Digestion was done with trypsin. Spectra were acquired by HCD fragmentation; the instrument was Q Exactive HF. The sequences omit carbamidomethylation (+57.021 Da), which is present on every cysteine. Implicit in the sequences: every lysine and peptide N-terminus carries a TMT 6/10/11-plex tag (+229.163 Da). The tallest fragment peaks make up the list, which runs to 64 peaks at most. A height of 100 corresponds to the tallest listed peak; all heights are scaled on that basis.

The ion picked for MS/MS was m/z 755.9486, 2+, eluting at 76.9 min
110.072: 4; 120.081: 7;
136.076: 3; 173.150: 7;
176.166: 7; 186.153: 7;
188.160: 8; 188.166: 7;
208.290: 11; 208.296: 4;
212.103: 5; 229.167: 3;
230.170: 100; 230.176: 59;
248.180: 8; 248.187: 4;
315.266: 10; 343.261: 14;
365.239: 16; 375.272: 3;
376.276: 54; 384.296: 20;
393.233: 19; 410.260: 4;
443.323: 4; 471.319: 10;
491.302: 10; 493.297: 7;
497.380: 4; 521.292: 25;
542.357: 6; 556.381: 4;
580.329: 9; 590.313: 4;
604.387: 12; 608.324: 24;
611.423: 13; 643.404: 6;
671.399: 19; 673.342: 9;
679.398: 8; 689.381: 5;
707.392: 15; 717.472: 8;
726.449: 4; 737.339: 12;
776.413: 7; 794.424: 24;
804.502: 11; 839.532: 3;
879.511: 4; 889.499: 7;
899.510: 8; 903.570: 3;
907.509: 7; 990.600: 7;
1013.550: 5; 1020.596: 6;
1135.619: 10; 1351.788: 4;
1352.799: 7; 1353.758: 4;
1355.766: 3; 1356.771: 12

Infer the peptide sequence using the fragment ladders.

The precursor is at m/z 755.9486, its charge is 2+, and its neutral mass is 1509.883 Da.

Beginning at water plus a proton (19.018), read the y ions from the C-terminus:
y1 376.276: +357.258 = K(+229.16)
y2 491.302: +115.026 = D
y3 604.387: +113.085 = L/I
y4 717.472: +113.085 = L/I
y5 804.502: +87.030 = S
y6 903.570: +99.068 = V
y7 990.600: +87.030 = S
MH+ - last y ion: 520.29 = a gap that may be Q + Y, after taking off the terminal +229.16 (this step gives no order)

b series from the N-terminal end, starting value H+ (1.007):
b1 393.233: +392.226 = Y with the terminal +229.16
b2 521.292: +128.059 = Q
b3 608.324: +87.032 = S
b4 707.392: +99.068 = V
b5 794.424: +87.032 = S
b6 907.509: +113.085 = L/I
b7 1020.596: +113.087 = L/I
b8 1135.619: +115.023 = D
MH+ less water exceeds the last b ion by 357.26, corresponding to K(+229.16)

Match = YQSVSLLDK, mass (calc.) = 1509.881 Da. The ladders do not distinguish L from I.

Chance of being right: 0.99
Fragment assignments: 230.170: tag ion, 376.276: y1, 521.292: b2, 608.324: b3, 794.424: b5, 393.233: b1, 365.239: a1, 707.392: b4, 604.387: y3, 804.502: y5, 491.302: y2, 1135.619: b8, 580.329: a3, 717.472: y4, 679.398: a4, 907.509: b6, 990.600: y7, 889.499: b6-H2O, 493.297: a2, 776.413: b5-H2O, 1020.596: b7, 689.381: b4-H2O, 879.511: a6, 590.313: b3-H2O, 903.570: y6, 136.076: Y immonium